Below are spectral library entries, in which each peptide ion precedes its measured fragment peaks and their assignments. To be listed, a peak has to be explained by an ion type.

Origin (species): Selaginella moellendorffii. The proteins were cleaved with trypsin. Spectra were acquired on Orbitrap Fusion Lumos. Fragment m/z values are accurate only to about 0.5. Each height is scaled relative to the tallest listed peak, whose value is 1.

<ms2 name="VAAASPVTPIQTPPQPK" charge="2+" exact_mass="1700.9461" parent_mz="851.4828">
<MZ>566.45 652.10 695.80 697.60 731.27 842.75 1005.79 1106.89 1136.91 1137.94 1303.03 1304.04 1459.14</MZ>
<intensity>0.20 0.46 0.19 0.11 0.09 0.59 0.46 0.20 0.27 0.14 1.00 0.76 0.08</intensity>
<ann>"y5" "y12(2+)" "y13(2+)" "b8" "y14(2+)" "prec-H2O(2+)" "y9" "y10" "b12" "b12 isotope" "y12" "y12 isotope" "b15"</ann>
</ms2>
P(correct): 99%

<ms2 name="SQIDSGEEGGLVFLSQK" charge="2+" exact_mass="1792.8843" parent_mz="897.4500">
<MZ>362.28 475.46 622.57 721.64 828.51 846.53 873.73 888.03 948.77 1077.89 1078.84 1154.75 1172.73 1173.86 1264.04 1350.96 1351.98 1432.93 1433.89 1466.04 1467.04 1579.14</MZ>
<intensity>0.22 0.40 1.00 0.45 0.24 0.37 0.35 0.60 0.96 0.81 0.30 0.23 0.75 0.31 0.59 0.70 0.28 0.55 0.31 0.66 0.35 0.27</intensity>
<ann>"y3" "y4" "y5" "y6" "b8-H2O" "b8" "y8-H2O" "prec-H2O(2+)" "y9" "y10" "y10 isotope" "b12-H2O" "b12" "b12 isotope" "y12" "y13" "y13 isotope" "b14" "b14 isotope" "y14" "y14 isotope" "y15"</ann>
</ms2>
P(correct): 99%

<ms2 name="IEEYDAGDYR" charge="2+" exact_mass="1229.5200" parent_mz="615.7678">
<MZ>243.20 338.30 372.29 453.42 494.83 510.39 511.30 535.31 581.41 582.37 606.79 650.42 651.41 696.43 697.46 721.48 760.57 778.52 859.56 860.60 893.61 894.56 988.64 989.61 1117.65</MZ>
<intensity>0.15 0.20 0.09 0.03 0.03 0.21 0.06 0.10 0.21 0.09 0.25 0.09 0.04 0.28 0.09 0.10 0.05 0.03 0.40 0.17 0.18 0.07 1.00 0.44 0.07</intensity>
<ann>"b2" "y2" "b3" "y3" "y8(2+)" "y4" "y4 isotope" "b4" "y5" "y5 isotope" "prec-H2O(2+)" "b5" "b5 isotope" "y6" "y6 isotope" "b6" "b7-H2O" "b7" "y7" "y7 isotope" "b8" "b8 isotope" "y8" "y8 isotope" "y9"</ann>
</ms2>
P(correct): 99%

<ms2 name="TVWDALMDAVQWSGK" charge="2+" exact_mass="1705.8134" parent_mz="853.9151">
<MZ>477.35 588.46 605.50 606.54 668.53 686.51 704.56 705.58 754.26 775.64 776.76 817.50 890.58 891.64 932.68 1003.72 1021.68 1022.69 1084.71 1102.72 1103.82 1134.76 1205.82 1206.93 1230.85 1231.80 1320.89 1416.88 1418.02</MZ>
<intensity>0.33 0.12 0.39 0.18 0.21 0.18 0.29 0.14 1.00 0.28 0.18 0.31 0.62 0.34 0.12 0.18 0.75 0.59 0.23 0.49 0.36 0.30 0.14 0.12 0.30 0.17 0.17 0.25 0.23</intensity>
<ann>"y4" "y5-NH3" "y5" "y5 isotope" "b6-H2O" "b6" "y6" "y6 isotope" "y13(2+)" "y7" "y7 isotope" "b7" "y8" "y8 isotope" "b8" "b9" "y9" "y9 isotope" "b10-H2O" "b10" "b10 isotope" "y10" "y11" "y11 isotope" "b11" "b11 isotope" "y12" "b12" "b12 isotope"</ann>
</ms2>
P(correct): 99%

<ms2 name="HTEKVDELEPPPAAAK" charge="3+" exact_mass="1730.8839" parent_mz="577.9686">
<MZ>326.36 447.38 532.55 537.49 541.54 554.53 560.47 569.11 651.52 652.44 747.70 780.64 793.82 893.61 1081.76 1082.83</MZ>
<intensity>0.20 0.09 0.18 0.11 0.37 0.12 0.41 1.00 0.62 0.18 0.07 0.09 0.07 0.12 0.13 0.06</intensity>
<ann>"y7(2+)" "y9(2+)" "b9-H2O(2+) or y15(3+)" "y6-NH3" "b9(2+)" "y6" "y11-H2O(2+)" "y11(2+)" "y7" "y7 isotope" "y14(2+)" "y8" "b15(2+)" "y9" "b9" "b9 isotope"</ann>
</ms2>
P(correct): 98%